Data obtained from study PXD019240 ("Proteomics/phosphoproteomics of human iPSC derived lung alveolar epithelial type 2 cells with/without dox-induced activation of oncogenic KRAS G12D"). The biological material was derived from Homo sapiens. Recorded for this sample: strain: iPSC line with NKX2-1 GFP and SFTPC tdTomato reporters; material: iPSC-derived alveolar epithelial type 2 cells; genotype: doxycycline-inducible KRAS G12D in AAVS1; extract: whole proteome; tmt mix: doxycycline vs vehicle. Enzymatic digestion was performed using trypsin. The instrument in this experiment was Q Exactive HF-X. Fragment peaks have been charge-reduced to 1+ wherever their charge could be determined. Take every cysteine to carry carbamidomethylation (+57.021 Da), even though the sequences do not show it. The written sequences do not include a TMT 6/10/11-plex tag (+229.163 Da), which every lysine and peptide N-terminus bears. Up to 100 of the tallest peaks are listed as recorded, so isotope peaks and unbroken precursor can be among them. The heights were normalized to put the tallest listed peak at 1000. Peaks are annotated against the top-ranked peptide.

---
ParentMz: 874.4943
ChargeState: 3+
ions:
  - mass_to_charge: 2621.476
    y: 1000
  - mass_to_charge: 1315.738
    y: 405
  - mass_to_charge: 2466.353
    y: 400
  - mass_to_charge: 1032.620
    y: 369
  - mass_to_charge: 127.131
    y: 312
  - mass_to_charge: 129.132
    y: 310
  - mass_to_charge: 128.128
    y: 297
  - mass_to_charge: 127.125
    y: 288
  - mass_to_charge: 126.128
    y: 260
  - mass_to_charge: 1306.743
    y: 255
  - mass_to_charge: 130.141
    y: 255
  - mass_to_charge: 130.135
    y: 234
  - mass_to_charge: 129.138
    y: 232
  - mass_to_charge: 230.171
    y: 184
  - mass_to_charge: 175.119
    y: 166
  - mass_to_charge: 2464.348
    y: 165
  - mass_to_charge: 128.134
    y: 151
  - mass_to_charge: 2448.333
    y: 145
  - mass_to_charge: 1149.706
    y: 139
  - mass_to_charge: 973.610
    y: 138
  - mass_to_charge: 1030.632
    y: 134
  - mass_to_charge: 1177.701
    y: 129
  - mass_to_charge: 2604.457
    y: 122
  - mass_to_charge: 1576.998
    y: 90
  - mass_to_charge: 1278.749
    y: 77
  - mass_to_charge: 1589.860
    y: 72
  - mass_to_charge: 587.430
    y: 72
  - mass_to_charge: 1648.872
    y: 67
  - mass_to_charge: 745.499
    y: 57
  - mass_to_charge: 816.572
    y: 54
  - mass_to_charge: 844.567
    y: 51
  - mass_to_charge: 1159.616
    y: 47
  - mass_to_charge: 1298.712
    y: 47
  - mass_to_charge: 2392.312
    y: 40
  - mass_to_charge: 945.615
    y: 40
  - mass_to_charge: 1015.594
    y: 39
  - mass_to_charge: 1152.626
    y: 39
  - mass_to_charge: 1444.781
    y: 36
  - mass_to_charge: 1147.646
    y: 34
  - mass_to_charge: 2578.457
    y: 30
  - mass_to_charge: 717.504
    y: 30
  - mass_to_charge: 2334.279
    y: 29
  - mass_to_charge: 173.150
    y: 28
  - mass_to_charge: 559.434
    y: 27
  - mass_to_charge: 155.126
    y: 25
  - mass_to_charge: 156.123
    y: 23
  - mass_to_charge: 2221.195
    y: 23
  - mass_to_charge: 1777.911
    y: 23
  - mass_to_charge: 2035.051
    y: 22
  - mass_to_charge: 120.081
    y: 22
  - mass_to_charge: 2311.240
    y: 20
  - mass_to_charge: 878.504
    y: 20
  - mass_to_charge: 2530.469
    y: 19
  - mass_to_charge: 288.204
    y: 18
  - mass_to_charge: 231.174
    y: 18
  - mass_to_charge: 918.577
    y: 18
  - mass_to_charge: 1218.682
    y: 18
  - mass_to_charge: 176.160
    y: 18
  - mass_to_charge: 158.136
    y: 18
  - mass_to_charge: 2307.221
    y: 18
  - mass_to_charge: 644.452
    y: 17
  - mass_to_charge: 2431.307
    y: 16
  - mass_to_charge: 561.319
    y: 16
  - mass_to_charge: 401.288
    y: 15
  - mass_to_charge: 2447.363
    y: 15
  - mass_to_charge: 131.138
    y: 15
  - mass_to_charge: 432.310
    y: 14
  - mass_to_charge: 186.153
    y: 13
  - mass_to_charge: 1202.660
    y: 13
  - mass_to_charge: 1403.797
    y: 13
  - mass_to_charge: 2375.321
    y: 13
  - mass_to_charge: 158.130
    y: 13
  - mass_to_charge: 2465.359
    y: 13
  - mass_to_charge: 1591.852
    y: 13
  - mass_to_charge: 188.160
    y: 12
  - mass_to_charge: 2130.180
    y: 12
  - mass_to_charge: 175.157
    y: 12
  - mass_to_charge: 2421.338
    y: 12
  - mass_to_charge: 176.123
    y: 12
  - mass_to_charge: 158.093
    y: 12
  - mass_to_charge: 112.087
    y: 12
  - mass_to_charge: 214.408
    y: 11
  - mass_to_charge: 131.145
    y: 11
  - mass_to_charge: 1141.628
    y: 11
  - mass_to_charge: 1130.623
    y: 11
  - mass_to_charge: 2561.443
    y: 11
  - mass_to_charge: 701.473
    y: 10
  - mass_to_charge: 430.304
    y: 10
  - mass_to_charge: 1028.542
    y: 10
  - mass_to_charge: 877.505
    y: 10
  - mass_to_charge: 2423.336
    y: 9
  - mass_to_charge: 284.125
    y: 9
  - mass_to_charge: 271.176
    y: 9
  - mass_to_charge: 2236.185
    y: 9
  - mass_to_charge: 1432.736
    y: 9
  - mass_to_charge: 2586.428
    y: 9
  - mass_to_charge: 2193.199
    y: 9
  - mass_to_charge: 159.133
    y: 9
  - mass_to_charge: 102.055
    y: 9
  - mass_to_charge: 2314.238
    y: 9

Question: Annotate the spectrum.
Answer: 175.119 y1+ +R, 288.204 y2+ +L, 401.288 y3+ +L, 561.319 y4+ +C, 918.577 y5+ +K, 1032.620 y6+ +N, 1147.646 y7+ +D, 1218.682 y8+ +A, 1315.738 y9+ +P, 1444.781 y10+ +E, 1591.852 y11+ +F, 1648.872 y12+ +G, 1777.911 y13+ +E, 2035.051 y16+ +GTV, 587.430 b1+ +K, 644.452 b2+ +G, 745.499 b3+ +T, 844.567 b4+ +V, 973.610 b5+ +E, 1030.632 b6+ +G, 1177.701 b7+ +F, 1306.743 b8+ +E, 1403.797 b9+ +P, 1589.860 b11+ +AD, 2221.195 b14+ +NKC, 2334.279 b15+ +L, 2447.363 b16+ +L, 158.093 y1-NH3+, 271.176 y2-NH3+, 1015.594 y6-NH3+, 1130.623 y7-NH3+, 1298.712 y9-NH3+, 559.434 a1+, 717.504 a3+, 816.572 a4+, 945.615 a5+, 1149.706 a7+, 1278.749 a8+, 2193.199 a14+, 2621.476 precursor+, 284.125 int PAD, 102.055 imm. E, 112.087 imm. R-NH3, 120.081 imm. F, 230.171 cleaved tag, 126.128 reporter, 127.125 reporter, 127.131 reporter, 128.128 reporter, 128.134 reporter, 129.132 reporter, 129.138 reporter, 130.135 reporter, 130.141 reporter, 131.138 reporter, 131.145 reporter, 176.123 y1+ M+1, 231.174 cleaved tag M+1

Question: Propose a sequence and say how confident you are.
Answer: KGTVEGFEPADNKCLLR (prob. 0.99)

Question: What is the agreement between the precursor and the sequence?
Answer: From the calculated m/z, 874.4945, an error of -0.2 ppm follows.

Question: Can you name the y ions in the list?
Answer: y1, y2, y3, y4, y5, y6, y7, y8, y9, y10, y11, y12, y13 and y16.